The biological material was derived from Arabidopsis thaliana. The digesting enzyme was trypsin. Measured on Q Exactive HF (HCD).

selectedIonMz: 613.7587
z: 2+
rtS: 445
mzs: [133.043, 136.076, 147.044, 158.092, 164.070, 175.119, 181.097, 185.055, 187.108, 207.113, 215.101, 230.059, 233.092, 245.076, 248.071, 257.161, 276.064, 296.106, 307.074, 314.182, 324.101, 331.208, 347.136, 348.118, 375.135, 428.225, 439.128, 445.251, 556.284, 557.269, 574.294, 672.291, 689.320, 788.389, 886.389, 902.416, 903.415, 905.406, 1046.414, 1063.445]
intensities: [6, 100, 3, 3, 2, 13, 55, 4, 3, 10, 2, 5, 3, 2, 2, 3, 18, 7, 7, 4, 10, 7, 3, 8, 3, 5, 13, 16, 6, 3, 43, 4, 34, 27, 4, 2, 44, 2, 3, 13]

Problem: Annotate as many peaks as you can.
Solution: {"y1 +R": 175.12, "y3 +GV": 331.21, "y4 +N": 445.25, "y5 +E": 574.29, "y6 +D": 689.32, "y7 +V": 788.39, "y8 +D": 903.42, "y9 +C[+57.0215]": 1063.45, "b2 +YC[+57.0215]": 324.10, "b3 +D": 439.13, "y1-NH3": 158.09, "y2-NH3": 257.16, "y3-NH3": 314.18, "y4-NH3": 428.23, "y5-H2O": 556.28, "y5-NH3": 557.27, "y6-NH3": 672.29, "y8-NH3": 886.39, "y9-NH3": 1046.41, "a2": 296.11, "internal-DV-CO": 187.11, "internal-DV": 215.10, "internal-DE": 245.08, "internal-C[+57.0215]D-CO": 248.07, "internal-C[+57.0215]D": 276.06, "internal-C[+57.0215]DV": 375.14, "immonium C(cam)": 133.04, "immonium Y": 136.08}

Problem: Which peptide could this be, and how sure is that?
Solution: YC[+57.0215]DVDENGVR 99%